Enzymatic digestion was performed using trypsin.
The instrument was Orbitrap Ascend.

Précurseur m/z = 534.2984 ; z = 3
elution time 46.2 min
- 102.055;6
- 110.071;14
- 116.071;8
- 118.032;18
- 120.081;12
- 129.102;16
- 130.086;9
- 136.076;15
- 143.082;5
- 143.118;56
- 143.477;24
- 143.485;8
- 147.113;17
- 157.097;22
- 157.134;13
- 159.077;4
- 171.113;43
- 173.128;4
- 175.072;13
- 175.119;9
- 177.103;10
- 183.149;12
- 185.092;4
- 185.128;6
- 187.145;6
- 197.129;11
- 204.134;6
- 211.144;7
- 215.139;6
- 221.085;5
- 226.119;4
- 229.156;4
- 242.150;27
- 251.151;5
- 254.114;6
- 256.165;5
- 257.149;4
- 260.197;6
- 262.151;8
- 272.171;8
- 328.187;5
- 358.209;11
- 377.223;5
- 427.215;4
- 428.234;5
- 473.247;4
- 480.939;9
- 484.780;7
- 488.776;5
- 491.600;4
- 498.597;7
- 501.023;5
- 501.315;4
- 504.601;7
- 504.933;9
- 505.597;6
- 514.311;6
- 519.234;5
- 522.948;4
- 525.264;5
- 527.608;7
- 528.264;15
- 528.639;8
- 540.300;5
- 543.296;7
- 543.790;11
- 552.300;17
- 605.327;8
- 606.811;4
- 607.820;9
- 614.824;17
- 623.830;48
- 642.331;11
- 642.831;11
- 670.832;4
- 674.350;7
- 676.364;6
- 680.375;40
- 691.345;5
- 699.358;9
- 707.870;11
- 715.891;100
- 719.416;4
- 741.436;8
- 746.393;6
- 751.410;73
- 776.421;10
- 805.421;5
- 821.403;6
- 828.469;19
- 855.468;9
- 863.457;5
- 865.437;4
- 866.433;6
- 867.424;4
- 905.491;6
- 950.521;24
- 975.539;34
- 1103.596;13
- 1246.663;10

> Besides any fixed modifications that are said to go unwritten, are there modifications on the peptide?
Yes, namely methylation on E5.

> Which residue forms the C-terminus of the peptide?
Lysine, written K.

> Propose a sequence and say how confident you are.
  VAALE[Methyl]QFSNLRPNK, probability 0.90

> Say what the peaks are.
- 120.081: imm F
- 129.102: y(1)-H2O
- 130.086: y(1)-NH3
- 143.082: internal AA
- 143.118: a(2)
- 147.113: y(1)
- 157.134: internal AL-CO
- 171.113: b(2)
- 185.128: internal AL
- 229.156: internal LE[Methyl]-CO
- 242.150: b(3)
- 256.165: internal AAL
- 257.149: internal LE[Methyl]
- 328.187: internal ALE[Methyl]
- 358.209: y(3)
- 514.311: y(4)
- 543.296: y(9)-H2O^2
- 543.790: y(9)-NH3^2
- 552.300: y(9)^2
- 614.824: y(10)-H2O^2
- 623.830: y(10)^2
- 680.375: y(11)^2
- 715.891: y(12)^2
- 741.436: y(6)
- 751.410: y(13)^2
- 828.469: y(7)
- 975.539: y(8)
- 1103.596: y(9)
- 1246.663: y(10)